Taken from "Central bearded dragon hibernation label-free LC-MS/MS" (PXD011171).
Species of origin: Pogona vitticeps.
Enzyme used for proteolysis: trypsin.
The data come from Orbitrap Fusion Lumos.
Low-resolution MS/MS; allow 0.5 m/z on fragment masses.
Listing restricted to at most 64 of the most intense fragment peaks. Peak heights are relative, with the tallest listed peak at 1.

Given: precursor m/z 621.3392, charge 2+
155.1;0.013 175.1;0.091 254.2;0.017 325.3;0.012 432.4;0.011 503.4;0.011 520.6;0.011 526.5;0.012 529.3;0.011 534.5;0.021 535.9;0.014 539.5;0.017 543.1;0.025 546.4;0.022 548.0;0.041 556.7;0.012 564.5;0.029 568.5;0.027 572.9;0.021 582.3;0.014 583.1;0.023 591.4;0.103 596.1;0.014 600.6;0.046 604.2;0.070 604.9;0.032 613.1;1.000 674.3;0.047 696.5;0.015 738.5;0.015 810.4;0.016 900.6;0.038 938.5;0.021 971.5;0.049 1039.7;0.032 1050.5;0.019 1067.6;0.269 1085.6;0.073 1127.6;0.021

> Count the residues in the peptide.
Number of residues: 11.

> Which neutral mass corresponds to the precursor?
M = (m/z − 1.00728) × 2 = 1240.664 Da.

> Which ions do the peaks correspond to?
y1 +R 175.1, y4 +NQE 546.4, y5 +K 674.3, y10++ 572.9, b2 +PG 155.1, b3 +V 254.2, b4 +A 325.3, b6 +SR 568.5, b7 +K 696.5, b9 +NQ 938.5, b10 +E 1067.6, y7-NH3 900.6, y8-NH3 971.5, y10-NH3 1127.6, a10 1039.7

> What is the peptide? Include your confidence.
PGVASRKNQER
Confidence: 99%

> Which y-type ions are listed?
y1, y4, y5 and y10.

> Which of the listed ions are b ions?
b2, b3, b4, b6, b7, b9 and b10.

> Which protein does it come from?
Aspartate--tRNA ligase, cytoplasmic (DARS1, A0A6J0SJV2), residues 2 to 12.

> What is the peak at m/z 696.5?
The signal at m/z 696.5 is annotated b7: the first 7 residues (PGVASRK), charge 1+.